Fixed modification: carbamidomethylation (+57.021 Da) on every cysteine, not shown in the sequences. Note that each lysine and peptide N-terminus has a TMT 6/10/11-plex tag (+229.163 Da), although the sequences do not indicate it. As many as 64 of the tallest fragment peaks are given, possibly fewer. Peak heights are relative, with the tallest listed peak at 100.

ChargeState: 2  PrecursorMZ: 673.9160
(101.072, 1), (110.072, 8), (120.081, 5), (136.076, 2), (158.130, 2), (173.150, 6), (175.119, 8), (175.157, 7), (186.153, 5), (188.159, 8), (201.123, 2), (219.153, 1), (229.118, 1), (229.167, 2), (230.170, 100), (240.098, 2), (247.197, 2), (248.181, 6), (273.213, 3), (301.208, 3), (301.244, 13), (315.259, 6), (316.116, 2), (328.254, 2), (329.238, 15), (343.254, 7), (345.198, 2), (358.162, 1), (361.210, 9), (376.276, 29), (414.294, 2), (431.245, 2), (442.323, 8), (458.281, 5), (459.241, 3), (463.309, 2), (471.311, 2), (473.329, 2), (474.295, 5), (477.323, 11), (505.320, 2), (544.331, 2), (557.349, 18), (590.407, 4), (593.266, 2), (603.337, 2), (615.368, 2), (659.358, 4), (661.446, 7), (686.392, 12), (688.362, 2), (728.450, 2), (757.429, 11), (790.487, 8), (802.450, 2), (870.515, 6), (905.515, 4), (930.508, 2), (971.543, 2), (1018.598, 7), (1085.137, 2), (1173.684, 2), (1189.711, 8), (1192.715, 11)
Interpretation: VLDEALTK
ID confidence: secure
Calculated monoisotopic mass: 1345.8223 Da; From protein: RING finger protein 17 (rnf17, F1R3C5); Taxon: Danio rerio
Assigned peaks:
- 230.170: intact tag
- 301.244: a1
- 316.116: int. DEA
- 329.238: b1
- 358.162: int. LDE
- 376.276: y1
- 442.323: b2
- 477.323: y2
- 557.349: b3
- 590.407: y3
- 661.446: y4
- 686.392: b4
- 757.429: b5
- 790.487: y5
- 870.515: b6
- 905.515: y6
- 1018.598: y7

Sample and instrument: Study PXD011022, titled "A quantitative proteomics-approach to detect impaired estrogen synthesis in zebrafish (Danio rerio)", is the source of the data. Species sampled: Danio rerio. Zebrafish were exposed for 21 days to the aromatase inhibitor fadrozole at 0, 0.1, 1 and 10 µg/L in a fish short-term reproduction assay to link aromatase inhibition with reproductive effects. Liver and gonad proteomes of each sex were quantified by TMT-6plex, with the dose groups and replicates pooled into one multiplexed run per tissue. Sample details: material: testis; time: 21 days exposure. Proteolytic enzyme: trypsin. Instrument for these spectra: Q Exactive.